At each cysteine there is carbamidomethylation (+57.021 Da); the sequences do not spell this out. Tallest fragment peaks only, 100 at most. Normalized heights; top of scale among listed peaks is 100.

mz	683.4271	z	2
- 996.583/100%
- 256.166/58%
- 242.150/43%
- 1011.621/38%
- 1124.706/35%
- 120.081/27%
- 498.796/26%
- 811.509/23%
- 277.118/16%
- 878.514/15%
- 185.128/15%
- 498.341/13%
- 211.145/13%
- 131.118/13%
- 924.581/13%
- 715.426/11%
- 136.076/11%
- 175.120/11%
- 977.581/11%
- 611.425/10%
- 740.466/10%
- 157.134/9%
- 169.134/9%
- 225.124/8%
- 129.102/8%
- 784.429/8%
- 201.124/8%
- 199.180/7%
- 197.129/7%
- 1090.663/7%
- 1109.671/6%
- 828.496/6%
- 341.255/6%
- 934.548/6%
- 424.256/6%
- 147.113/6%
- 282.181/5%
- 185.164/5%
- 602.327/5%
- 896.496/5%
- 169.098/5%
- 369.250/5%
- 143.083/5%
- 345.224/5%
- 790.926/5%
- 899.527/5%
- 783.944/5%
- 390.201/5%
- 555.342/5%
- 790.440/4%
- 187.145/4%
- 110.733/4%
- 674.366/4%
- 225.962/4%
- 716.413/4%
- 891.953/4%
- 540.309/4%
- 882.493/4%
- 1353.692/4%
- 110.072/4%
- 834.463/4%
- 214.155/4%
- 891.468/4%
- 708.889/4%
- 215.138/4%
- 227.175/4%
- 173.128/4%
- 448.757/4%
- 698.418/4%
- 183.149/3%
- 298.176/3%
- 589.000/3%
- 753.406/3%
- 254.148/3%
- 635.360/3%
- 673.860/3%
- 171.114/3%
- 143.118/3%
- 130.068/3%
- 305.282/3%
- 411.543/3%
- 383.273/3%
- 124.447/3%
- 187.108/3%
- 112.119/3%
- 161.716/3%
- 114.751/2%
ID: LQISLAEIPLLR
Match probability: 99%
Elemental formula: C63H112N16O17; Monoisotopic mass: 1364.8391 Da; Intensity explained: 26%; Backbone bonds with an ion: 8 of 11; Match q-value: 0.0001; Precursor neutral mass: 1364.840 Da; Order taken from the database: L1-Q2, P9-L11
Fragment assignments:
y_1: 175.12
a_2: 214.16
b_2-NH3: 225.12
b_2: 242.15
b_4-H2O: 424.26
y_4: 498.34
y_5: 611.43
y_6: 740.47
y_7: 811.51
y_8: 924.58
y_9: 1011.62
y_10: 1124.71

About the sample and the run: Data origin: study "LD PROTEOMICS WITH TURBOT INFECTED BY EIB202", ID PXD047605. Source species: Scophthalmus maximus. Sample details: material: liver lipid droplets; time: 48 hours post-injection; treatment: PBS injection (control). Proteins were digested with trypsin. For these measurements the instrument was Q Exactive HF and fragmentation was done by HCD.